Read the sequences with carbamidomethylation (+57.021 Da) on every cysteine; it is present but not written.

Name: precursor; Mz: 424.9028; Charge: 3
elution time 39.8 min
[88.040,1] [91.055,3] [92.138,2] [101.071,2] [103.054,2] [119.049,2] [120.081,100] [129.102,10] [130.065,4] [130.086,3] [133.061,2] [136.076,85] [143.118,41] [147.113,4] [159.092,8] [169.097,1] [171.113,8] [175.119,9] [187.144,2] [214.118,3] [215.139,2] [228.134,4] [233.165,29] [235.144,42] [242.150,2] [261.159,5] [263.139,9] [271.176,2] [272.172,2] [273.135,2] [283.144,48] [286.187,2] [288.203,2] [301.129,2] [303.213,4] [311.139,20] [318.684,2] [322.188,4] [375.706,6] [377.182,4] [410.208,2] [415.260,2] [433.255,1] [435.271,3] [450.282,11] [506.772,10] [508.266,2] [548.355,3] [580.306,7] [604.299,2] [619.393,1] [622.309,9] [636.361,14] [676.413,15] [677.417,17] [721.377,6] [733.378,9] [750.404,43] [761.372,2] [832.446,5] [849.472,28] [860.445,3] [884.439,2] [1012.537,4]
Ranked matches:
#1 IFYVNWFRK [near certain, 99%]
Modifications: none; Monoisotopic mass: 1271.6815 Da; Error: +4.0 ppm; Bond coverage: 8 of 8; Order not fixed by the main ion series: none
What each peak is: 120.081 -> F immonium | 129.102 -> y1-H2O | 130.086 -> y1-NH3 | 136.076 -> Y immonium | 147.113 -> y1 | 159.092 -> W immonium | 214.118 -> int. VN | 233.165 -> a2 | 235.144 -> int. YV-CO | 261.159 -> b2 | 263.139 -> int. YV | 273.135 -> int. NW-CO | 283.144 -> int. FY-CO | 286.187 -> y2-NH3 | 301.129 -> int. NW | 303.213 -> y2 | 311.139 -> int. FY | 318.684 -> y4 2+ | 375.706 -> y5 2+ | 377.182 -> int. YVN | 410.208 -> int. FYV | 433.255 -> y3-NH3 | 450.282 -> y3 | 506.772 -> y7 2+ | 580.306 -> y8 2+ | 604.299 -> int. NWFR | 636.361 -> y4 | 733.378 -> y5-NH3 | 750.404 -> y5 | 832.446 -> y6-NH3 | 849.472 -> y6 | 1012.537 -> y7

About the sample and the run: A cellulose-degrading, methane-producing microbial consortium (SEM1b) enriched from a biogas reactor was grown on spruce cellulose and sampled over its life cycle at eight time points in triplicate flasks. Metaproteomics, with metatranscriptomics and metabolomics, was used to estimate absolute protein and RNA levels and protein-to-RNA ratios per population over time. Conditions of this sample: organism: SEM1b microbial consortium (Ruminiclostridium thermocellum, Coprothermobacter proteolyticus, Methanothermobacter thermautotrophicus and others); material: cells from culture; medium: spruce cellulose medium; time: 23 h. The proteins were cleaved with trypsin. Tandem mass spectra were obtained on Q Exactive by means of HCD fragmentation.